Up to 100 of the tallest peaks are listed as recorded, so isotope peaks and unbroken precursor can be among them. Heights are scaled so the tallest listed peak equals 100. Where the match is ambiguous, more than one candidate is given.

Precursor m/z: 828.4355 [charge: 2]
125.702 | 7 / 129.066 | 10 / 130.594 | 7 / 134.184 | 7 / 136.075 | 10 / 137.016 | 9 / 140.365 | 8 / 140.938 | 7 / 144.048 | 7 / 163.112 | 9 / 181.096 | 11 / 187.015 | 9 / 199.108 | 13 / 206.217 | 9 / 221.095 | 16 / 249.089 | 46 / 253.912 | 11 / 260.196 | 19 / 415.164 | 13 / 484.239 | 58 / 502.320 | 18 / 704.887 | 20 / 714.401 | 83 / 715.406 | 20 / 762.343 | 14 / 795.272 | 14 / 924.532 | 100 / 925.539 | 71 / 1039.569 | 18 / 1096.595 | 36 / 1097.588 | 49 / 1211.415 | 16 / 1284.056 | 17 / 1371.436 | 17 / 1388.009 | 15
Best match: M[Oxidation]TPTLGDPIPDLELK
Reliability: 99%
Chemical formula: C73H122N16O25S
Calculated monoisotopic mass: 1654.8488 Da
Precursor mass error: +4.6 ppm
Backbone bonds with an ion: 7 of 14
Species: Candidatus Thiodictyon
Observed mass: 1654.856 Da
Peak identities: 181.10 internal-TP-H2O, 199.11 internal-TP, 221.10 a2, 249.09 b2, 260.20 y2, 484.24 internal-PTLGD, 502.32 y4, 714.40 y6, 715.41 y6 isotope, 924.53 y8, 925.54 y8 isotope, 1039.57 y9, 1096.60 y10

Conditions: The biological source of the sample is Candidatus Thiodictyon syntrophicum str. Cad16. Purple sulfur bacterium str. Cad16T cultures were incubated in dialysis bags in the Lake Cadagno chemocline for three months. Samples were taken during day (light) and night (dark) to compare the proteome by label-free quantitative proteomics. Sample details: strain: Cad16T; genome: GCA_002813775.1; material: cells from in situ dialysis bag culture; medium: autotrophic Pfennig's medium II; setting: Lake Cadagno chemocline, in situ. Digestion was done with trypsin. Spectra were acquired by HCD fragmentation; the instrument was Q Exactive.